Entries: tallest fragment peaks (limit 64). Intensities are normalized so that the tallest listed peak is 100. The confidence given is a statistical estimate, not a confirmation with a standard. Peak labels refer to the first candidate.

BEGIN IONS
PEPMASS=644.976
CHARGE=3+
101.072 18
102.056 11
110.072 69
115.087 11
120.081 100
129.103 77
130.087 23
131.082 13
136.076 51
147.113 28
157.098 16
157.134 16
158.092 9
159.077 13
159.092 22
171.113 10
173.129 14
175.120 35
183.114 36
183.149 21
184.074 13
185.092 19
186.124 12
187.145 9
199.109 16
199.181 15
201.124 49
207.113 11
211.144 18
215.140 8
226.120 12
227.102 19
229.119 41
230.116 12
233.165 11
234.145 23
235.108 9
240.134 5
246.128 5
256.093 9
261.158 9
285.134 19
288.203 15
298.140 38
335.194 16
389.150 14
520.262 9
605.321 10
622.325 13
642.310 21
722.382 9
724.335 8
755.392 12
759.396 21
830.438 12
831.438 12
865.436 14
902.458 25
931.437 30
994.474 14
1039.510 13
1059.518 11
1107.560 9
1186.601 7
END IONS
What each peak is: 101.072: imm Q | 110.072: imm H | 120.081: imm F | 129.103: y1-H2O | 130.087: y1-NH3 | 131.082: internal SA-CO | 136.076: imm Y | 147.113: y1 | 159.077: internal SA | 159.092: y3-H2O 2+ | 201.124: a2 | 229.119: b2 | 230.116: internal QT | 233.165: internal FI-CO | 234.145: y2 | 261.158: internal FI | 285.134: internal FH | 298.140: b3-H2O | 335.194: y3 | 520.262: y9 2+ | 642.310: y6 | 755.392: y7 | 902.458: y8 | 1039.510: y9 | 1186.601: y10
Candidate sequences:
* LDSAQTMFHFISGYTSK, very high, 99%
Modifications: none
Formula: C87H129N21O27S
Matched intensity: 57%
Bonds covered: 9 of 16
Residues the ladder does not order: L1-D2, S3-M7, S12-Y14

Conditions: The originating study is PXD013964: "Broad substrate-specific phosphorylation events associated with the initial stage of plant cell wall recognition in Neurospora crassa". The sample derives from Neurospora crassa. Recorded for this sample: strain: FGSC 2489; genotype: wild type; medium: Vogel's salts, pre-grown on 2% sucrose; treatment: D-galacturonic acid + L-rhamnose; dose: 1 mM each; time: 2 minute. Proteolytic enzyme: trypsin. The instrument was Q Exactive.